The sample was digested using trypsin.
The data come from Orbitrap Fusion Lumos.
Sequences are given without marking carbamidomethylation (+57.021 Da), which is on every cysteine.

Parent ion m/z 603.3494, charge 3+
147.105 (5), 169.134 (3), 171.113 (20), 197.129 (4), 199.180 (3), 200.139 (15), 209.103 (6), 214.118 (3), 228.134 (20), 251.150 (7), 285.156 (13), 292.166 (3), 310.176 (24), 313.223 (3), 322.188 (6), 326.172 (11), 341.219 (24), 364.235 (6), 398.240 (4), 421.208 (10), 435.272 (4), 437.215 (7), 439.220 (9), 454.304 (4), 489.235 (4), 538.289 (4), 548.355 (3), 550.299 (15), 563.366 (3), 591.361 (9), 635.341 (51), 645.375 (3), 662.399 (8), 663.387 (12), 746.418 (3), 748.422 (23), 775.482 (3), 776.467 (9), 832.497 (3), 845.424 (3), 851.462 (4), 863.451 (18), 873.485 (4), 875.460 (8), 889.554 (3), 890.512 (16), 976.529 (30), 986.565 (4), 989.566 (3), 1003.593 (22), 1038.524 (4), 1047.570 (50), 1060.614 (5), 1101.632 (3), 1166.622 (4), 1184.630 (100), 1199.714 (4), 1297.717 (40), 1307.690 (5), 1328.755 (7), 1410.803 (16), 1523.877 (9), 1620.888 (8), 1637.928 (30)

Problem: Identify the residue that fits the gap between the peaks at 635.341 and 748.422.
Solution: The peaks are 113.081 apart, matching leucine or isoleucine (L/I) with residue mass 113.084.

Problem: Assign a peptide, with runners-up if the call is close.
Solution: AVNLIIHALDLPVEYK
How sure: secure

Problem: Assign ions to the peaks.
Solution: 310.176 y2, 439.220 y3, 538.289 y4, 635.341 y5, 748.422 y6, 863.451 y7, 976.529 y8, 1047.570 y9, 1184.630 y10, 1297.717 y11, 1410.803 y12, 1523.877 y13, 1637.928 y14, 171.113 b2, 285.156 b3, 398.240 b4, 832.497 b8, 1060.614 b10, 292.166 y2-H2O, 421.208 y3-H2O, 1166.622 y10-H2O, 1620.888 y14-NH3, 169.134 int(PV-CO), 197.129 int(PV), 200.139 int(NL-CO), 209.103 int(HA), 214.118 int(VN), 228.134 int(NL), 251.150 int(IH), 322.188 int(IHA), 326.172 int(DLP), 341.219 int(NLI), 364.235 int(IIH), 435.272 int(IIHA), 437.215 int(HALD), 454.304 int(NLII), 489.235 int(PVEY)

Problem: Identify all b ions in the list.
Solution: b2, b3, b4, b8 and b10.

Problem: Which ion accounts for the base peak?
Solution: You are looking at y10 at m/z 1184.630, which corresponds to the last 10 residues (HALDLPVEYK), charge 1+.

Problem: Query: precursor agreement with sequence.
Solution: Theoretical m/z 603.3487; mass error +1.1 ppm.

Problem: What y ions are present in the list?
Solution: y2, y3, y4, y5, y6, y7, y8, y9, y10, y11, y12, y13 and y14.